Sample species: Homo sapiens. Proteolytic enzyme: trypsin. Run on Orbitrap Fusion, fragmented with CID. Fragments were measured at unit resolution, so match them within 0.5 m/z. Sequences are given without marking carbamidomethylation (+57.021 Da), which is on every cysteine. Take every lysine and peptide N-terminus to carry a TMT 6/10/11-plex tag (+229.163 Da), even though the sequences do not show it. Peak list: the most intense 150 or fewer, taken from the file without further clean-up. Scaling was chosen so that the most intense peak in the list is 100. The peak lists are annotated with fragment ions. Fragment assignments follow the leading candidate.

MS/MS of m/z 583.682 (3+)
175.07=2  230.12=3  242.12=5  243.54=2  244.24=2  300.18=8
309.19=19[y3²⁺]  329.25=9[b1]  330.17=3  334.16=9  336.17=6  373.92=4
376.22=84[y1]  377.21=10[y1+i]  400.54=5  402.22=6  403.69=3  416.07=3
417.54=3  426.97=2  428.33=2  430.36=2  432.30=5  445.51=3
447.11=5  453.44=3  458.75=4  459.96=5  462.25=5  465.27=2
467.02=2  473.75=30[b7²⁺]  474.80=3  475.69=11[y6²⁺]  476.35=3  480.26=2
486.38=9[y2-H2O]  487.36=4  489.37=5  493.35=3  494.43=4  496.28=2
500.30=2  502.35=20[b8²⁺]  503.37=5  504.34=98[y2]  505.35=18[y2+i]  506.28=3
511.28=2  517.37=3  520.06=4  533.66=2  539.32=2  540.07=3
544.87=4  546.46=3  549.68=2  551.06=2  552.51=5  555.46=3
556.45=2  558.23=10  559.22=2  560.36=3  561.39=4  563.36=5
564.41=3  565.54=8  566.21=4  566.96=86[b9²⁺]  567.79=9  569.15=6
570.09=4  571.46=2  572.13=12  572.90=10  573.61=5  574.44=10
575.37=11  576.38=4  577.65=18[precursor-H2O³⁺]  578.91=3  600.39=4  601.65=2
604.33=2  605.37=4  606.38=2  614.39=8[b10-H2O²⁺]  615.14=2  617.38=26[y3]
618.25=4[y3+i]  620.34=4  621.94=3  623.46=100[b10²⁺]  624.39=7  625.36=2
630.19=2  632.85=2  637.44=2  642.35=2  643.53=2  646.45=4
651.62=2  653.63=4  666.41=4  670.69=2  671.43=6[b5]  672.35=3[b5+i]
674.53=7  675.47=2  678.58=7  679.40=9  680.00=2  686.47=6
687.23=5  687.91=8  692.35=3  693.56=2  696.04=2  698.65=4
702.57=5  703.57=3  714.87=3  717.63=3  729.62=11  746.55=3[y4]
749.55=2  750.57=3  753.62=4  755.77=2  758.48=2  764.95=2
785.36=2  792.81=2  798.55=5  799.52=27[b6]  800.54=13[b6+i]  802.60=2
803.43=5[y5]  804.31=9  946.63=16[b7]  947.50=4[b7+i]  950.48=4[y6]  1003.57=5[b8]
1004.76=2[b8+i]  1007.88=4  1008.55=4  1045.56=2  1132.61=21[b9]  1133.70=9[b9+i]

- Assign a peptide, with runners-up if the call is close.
  VTGALQFGELQK 99%

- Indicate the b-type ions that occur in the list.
  b1, b5, b6, b7, b8, b9 and b10.

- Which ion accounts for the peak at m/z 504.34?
  The ion observed at m/z 504.34 is y2. It represents the last 2 residues (QK), charge 1+.